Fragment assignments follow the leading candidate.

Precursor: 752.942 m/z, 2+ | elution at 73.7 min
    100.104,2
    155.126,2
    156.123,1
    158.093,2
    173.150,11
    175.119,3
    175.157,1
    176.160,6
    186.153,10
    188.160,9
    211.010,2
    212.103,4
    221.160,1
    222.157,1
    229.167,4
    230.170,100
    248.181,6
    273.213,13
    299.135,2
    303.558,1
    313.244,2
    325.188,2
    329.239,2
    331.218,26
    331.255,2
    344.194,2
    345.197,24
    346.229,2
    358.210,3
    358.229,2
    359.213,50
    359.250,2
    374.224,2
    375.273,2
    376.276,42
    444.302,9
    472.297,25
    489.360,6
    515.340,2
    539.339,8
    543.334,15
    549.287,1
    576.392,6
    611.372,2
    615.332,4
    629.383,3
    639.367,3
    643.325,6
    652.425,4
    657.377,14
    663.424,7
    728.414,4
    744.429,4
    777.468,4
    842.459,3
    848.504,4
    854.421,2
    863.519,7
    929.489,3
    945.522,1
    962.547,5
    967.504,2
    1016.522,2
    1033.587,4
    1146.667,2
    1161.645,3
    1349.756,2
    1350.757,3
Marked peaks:
376.276: y(1)
489.360: y(2)
576.392: y(3)
663.424: y(4)
777.468: y(5)
848.504: y(6)
962.547: y(7)
1033.587: y(8)
1146.667: y(9)
359.213: b(1)
472.297: b(2)
543.334: b(3)
657.377: b(4)
728.414: b(5)
842.459: b(6)
929.489: b(7)
1016.522: b(8)
359.250: y(1)-NH3
945.522: y(7)-NH3
639.367: b(4)-H2O
331.218: a(1)
444.302: a(2)
515.340: a(3)
629.383: a(4)
744.429: p-NH3 2+
230.170: intact tag
Peptide call: [TMT6plex]-ELANANSSLK[TMT6plex] - 0.99
Formula: C59[13C]8H115N15[15N]2O21; Theoretical neutral mass: 1503.8663 Da; Matched intensity: 67%; Bond coverage: 9 of 9; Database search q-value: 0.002; Source protein: ATP synthase subunit delta, chloroplastic (atpD, Q4G398); Position in protein: 16-25; Observed mass: 1503.869 Da; Cleavage: one end was not made by the enzyme; Stretches of unproven order: none

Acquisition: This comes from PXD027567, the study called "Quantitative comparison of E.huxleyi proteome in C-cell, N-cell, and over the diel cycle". Taxonomy: Emiliania huxleyi. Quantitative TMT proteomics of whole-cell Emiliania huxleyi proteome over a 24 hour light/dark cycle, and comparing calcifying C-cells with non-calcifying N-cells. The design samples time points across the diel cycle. Digest: trypsin. Spectra were acquired by HCD fragmentation; the instrument was Q Exactive HF.